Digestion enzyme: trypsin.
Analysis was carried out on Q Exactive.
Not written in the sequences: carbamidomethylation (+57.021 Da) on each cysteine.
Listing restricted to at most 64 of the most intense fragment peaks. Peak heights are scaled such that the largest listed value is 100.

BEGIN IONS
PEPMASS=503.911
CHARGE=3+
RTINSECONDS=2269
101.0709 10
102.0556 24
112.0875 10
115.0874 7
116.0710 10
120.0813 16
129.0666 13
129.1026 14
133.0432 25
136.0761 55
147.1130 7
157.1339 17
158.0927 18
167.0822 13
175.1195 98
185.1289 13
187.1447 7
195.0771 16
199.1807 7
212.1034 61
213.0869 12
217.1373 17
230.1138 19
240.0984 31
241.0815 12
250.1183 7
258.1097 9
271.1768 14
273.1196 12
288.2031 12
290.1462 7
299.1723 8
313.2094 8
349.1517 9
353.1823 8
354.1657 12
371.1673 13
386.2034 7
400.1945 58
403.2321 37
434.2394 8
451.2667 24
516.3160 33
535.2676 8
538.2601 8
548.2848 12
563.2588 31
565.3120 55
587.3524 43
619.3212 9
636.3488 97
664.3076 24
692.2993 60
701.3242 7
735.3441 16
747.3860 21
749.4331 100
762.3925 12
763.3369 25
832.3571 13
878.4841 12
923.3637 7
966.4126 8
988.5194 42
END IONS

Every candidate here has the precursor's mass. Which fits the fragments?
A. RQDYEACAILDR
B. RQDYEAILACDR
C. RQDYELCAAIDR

The answer is A, RQDYEACAILDR.

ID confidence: 99%
Assignments: 175.12: y1; 290.15: y2; 403.23: y3; 516.32: y4; 587.35: y5; 747.39: y6; 400.19: b3; 563.26: b4; 692.30: b5; 763.34: b6; 923.36: b7; 158.09: y1-NH3; 273.12: y2-NH3; 386.20: y3-NH3; 535.27: a4; 664.31: a5; 735.34: a6; 101.07: immonium Q; 102.06: immonium E; 112.09: immonium R-NH3; 133.04: immonium C(cam); 136.08: immonium Y
Probable second peptide in the scan: QELANYIR (2+), giving 258.11: b2; 288.20: y2; 451.27: y3; 565.31: y4; 636.35: y5; 749.43: y6